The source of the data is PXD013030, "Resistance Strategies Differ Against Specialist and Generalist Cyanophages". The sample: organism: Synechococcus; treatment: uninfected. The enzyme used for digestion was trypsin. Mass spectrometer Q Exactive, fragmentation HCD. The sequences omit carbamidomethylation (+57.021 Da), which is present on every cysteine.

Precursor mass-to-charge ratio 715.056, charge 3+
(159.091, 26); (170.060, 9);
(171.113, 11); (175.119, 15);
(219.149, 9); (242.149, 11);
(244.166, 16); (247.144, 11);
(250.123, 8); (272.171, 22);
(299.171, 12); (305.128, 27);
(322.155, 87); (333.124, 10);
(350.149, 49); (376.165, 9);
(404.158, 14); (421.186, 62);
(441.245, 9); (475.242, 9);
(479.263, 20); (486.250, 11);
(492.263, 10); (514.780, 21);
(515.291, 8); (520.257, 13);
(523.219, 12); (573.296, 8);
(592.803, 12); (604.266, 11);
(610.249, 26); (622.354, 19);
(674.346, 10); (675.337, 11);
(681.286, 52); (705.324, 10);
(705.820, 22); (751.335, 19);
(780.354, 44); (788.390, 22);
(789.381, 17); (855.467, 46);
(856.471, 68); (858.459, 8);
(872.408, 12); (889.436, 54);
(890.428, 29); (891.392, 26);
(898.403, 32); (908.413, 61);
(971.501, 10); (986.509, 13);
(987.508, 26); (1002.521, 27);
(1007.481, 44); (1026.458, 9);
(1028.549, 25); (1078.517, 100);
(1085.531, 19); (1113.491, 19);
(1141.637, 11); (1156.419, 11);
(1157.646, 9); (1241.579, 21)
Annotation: no assignments
Top candidate: none found